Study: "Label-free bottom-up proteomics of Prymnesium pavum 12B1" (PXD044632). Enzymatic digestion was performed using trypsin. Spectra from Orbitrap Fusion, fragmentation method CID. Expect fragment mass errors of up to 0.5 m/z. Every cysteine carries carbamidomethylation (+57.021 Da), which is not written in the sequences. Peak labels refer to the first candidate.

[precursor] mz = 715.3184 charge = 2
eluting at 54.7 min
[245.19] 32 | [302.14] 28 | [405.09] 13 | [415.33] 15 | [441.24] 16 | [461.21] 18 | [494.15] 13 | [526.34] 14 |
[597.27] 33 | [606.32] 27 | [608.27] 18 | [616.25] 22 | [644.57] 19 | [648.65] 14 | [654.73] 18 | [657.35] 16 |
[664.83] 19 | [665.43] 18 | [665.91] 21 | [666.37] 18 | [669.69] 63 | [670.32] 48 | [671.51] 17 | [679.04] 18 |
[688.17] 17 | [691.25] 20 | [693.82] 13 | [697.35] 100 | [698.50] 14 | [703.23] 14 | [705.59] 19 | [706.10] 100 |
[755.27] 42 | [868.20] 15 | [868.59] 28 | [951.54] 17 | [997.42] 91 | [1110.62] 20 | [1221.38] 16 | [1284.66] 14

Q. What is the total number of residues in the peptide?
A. 12 residues in total.

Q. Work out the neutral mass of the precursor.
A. 1428.622 Da, obtained as 2 × (m/z − 1.00728).

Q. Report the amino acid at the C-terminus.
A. Lysine, written K.

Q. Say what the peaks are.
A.
302.14: b3-H2O
415.33: b4-H2O
461.21: y4
597.27: y10-H2O++
606.32: y10++
608.27: y5
657.35: b6-H2O
706.10: precursor-H2O++
755.27: y6
997.42: y8
1110.62: y9

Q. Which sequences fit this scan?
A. MSTIELM(ox)M(ox)EANK
Probability correct: 99%

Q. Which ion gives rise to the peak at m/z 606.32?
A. Ion y10++ is the peak at m/z 606.32: the last 10 residues (TIELMMEANK), charge 2+.

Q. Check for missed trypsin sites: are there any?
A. None were missed.

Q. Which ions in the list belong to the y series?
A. y4, y5, y6, y8, y9 and y10.

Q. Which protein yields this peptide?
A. argininosuccinate synthase (AB1Y20_014531, A0AB34IC99), residues 245 to 256.